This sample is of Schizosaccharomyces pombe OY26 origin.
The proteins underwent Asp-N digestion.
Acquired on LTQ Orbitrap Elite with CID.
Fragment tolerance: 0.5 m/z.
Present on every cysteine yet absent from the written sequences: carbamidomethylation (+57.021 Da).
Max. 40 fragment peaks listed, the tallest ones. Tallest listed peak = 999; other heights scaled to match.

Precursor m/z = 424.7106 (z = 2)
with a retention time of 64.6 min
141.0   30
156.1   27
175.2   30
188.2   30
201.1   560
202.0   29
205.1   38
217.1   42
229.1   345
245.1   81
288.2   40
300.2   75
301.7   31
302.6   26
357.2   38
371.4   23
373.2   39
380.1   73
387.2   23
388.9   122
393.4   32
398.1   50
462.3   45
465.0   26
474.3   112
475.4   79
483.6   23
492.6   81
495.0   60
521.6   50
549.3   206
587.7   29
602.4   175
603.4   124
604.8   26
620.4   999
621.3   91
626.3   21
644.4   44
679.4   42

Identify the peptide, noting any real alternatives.
DIASEKW (95%)

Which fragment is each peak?
y1 (205.1); y3 (462.3); y4 (549.3); y5 (620.4); b2 (229.1); b3 (300.2); b4 (387.2); b6 (644.4); y5-H2O (602.4); b6-H2O (626.3); a2 (201.1); y5 13C (621.3)